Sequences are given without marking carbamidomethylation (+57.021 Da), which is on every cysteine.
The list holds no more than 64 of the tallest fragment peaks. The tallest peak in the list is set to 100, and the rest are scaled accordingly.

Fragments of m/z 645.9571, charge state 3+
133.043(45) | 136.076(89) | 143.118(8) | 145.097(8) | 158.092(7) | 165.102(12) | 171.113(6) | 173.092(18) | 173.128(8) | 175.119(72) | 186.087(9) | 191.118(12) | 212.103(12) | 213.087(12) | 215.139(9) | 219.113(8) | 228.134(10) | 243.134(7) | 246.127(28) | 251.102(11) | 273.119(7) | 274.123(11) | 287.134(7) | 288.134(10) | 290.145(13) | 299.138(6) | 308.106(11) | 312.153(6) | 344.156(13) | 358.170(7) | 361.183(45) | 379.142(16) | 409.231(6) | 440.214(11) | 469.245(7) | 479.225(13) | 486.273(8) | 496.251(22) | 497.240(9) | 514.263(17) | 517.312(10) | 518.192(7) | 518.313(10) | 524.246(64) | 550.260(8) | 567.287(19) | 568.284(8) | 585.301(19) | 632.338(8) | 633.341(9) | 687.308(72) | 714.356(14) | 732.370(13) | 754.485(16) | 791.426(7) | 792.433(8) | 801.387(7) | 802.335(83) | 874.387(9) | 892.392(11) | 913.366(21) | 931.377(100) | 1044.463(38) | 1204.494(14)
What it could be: {"ATGQGVAFCIEDYYADR": "very strong"}
Modifications: only the fixed ones; Chemical formula: C84H122N22O29S; Mass error: +1.3 ppm; Explained intensity: 83%; Bond coverage: 13 of 16; Protein: Glu/Leu/Phe/Val dehydrogenase family protein (MXAN_4327, Q1D4C2); Location: 262-278; Taxon: Myxococcus xanthus; Neutral mass: 1934.849 Da; Order taken from the database: A1-T2, G3-Q4, G5-V6
Identified fragments: C(cam) immonium = 133.043 | Y immonium = 136.076 | internal VA-CO = 143.118 | a2 = 145.097 | y1-NH3 = 158.092 | internal VA = 171.113 | b2 = 173.092 | y1 = 175.119 | internal GQ = 186.087 | internal AF-CO = 191.118 | b3-H2O = 212.103 | internal IE-CO = 215.139 | internal AF = 219.113 | internal GVA = 228.134 | internal IE = 243.134 | internal CI-CO = 246.127 | y2-NH3 = 273.119 | internal CI = 274.123 | internal TGQ = 287.134 | y2 = 290.145 | internal FC = 308.106 | y5^2+ = 344.156 | b4 = 358.170 | y3 = 361.183 | internal AFC = 379.142 | b6-H2O = 496.251 | b6-NH3 = 497.240 | b6 = 514.263 | internal CIED = 518.192 | y4 = 524.246 | b7-H2O = 567.287 | b7 = 585.301 | y5 = 687.308 | b8-H2O = 714.356 | b8 = 732.370 | y6 = 802.335 | b9-H2O = 874.387 | b9 = 892.392 | y7-H2O = 913.366 | y7 = 931.377 | y8 = 1044.463 | y9 = 1204.494

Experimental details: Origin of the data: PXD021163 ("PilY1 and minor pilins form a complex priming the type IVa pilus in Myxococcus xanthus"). The sample was obtained from Myxococcus xanthus DK 1622. Proteolytic enzyme: trypsin. Spectrometer: Q Exactive.